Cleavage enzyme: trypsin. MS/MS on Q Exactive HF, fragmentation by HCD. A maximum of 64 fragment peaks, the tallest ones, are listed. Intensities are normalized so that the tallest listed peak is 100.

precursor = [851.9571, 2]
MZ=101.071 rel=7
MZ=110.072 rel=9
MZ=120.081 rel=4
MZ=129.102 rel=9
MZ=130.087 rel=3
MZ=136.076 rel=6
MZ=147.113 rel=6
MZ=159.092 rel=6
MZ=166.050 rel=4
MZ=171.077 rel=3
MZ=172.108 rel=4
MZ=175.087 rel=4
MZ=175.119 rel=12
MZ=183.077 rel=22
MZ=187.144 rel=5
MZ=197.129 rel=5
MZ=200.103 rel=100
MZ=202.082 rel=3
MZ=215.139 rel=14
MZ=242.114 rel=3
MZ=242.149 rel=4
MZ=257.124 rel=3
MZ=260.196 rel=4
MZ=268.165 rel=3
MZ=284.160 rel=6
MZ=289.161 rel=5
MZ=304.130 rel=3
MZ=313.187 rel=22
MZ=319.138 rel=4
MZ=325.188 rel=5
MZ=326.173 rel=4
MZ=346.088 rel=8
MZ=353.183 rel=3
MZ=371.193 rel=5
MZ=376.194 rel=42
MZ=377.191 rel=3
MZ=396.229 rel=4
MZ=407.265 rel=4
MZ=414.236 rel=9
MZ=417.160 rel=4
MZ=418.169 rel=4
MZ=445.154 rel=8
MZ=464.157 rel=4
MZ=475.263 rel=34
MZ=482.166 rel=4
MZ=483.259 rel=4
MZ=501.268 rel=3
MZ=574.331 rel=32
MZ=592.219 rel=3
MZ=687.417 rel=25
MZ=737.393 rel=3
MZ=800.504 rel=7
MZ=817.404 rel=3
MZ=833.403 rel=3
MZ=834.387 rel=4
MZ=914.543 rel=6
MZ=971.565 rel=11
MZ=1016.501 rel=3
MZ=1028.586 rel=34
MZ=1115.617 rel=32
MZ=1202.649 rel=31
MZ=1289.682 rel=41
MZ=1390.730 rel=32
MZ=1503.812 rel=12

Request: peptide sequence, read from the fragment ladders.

The precursor's neutral mass is 1701.900 Da, given m/z 851.9571 and charge 2+.

From the C-terminus, the y series, with water plus one proton (19.018) as its origin:
y1 175.119: +156.101 = R
y2 289.161: +114.042 = N
y3 376.194: +87.033 = S
y4 475.263: +99.069 = V
y5 574.331: +99.068 = V
y6 687.417: +113.086 = L/I
y7 800.504: +113.087 = L/I
y8 914.543: +114.039 = N
y9 971.565: +57.022 = G
y10 1028.586: +57.021 = G
y11 1115.617: +87.031 = S
y12 1202.649: +87.032 = S
y13 1289.682: +87.033 = S
y14 1390.730: +101.048 = T
y15 1503.812: +113.082 = L/I
What is left from the last y ion to MH+: 199.09 = perhaps A + Q (order unknown)

b series, reading in from the N-terminus, initial value a proton (1.007):
b2 200.103: +199.096 = perhaps A + Q (order unknown)
b3 313.187: +113.084 = L/I
b4 414.236: +101.049 = T
b5 501.268: +87.032 = S
b ion 1016.501: +515.233 = a stretch of undetermined residues

The steps fix [199.096]LTSSSGGNLLVVSNR, where a mass stands for residues that they leave open. Leu and Ile weigh the same, so both are written L.

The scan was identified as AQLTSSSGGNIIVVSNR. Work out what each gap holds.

199.096 Da is AQ, whose residues add up to 199.096.
Its calculated mass is 1701.901 Da, and the precursor gives 1701.900.

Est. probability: 0.99
Fragment assignments: 101.071: imm Q, 172.108: a2+, 175.119: y1+, 183.077: b2-NH3+, 187.144: int. LT-CO, 197.129: int. LT-H2O, 200.103: b2+, 202.082: int. SN, 215.139: int. LT, 242.149: int. QL, 289.161: y2+, 313.187: b3+, 376.194: y3+, 396.229: b4-H2O+, 414.236: b4+, 475.263: y4+, 483.259: b5-H2O+, 501.268: b5+, 574.331: y5+, 687.417: y6+, 800.504: y7+, 914.543: y8+, 971.565: y9+, 1016.501: b11+, 1028.586: y10+, 1115.617: y11+, 1202.649: y12+, 1289.682: y13+, 1390.730: y14+, 1503.812: y15+